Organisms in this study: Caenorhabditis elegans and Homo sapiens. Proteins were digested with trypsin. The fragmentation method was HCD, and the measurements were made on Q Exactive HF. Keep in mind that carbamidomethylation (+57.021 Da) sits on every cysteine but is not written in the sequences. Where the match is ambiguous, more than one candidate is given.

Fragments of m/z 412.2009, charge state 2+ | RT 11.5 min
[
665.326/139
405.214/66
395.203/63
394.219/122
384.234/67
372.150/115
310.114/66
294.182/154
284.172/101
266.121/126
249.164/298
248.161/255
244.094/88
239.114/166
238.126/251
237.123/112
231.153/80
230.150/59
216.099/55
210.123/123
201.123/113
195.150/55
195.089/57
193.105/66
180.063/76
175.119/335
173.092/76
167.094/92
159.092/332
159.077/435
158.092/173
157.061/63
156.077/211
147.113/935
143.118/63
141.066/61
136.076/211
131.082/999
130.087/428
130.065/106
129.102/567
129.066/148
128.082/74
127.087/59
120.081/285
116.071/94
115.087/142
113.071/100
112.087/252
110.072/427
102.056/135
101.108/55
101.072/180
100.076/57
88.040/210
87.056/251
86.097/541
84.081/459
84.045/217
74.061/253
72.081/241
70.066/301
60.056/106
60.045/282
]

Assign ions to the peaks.
y1+ = 147.113; y2+ = 294.182; y5+ = 665.326; b2+ = 159.077; y1-H2O+ = 129.102; y1-NH3+ = 130.087; y3-NH3+ = 405.214; b2-H2O+ = 141.066; a1+ = 60.045; a2+ = 131.082; NEQ internal = 372.150; imm. E-H2O = 84.045; imm. K-NH3 = 84.081; imm. N = 87.056; imm. Q = 101.072; imm. K = 101.108; imm. E = 102.056; imm. F = 120.081

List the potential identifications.
1. SANEQFK (90%)

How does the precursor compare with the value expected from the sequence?
m/z (calc) = 412.2009; error = +0.1 ppm.

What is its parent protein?
Probable coatomer subunit zeta (copz-1, O17901, Caenorhabditis elegans), residues 173 to 179.

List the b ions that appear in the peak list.
b2.

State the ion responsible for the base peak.
m/z 131.082 is a2+: the first 2 residues (SA), charge 1+, minus CO.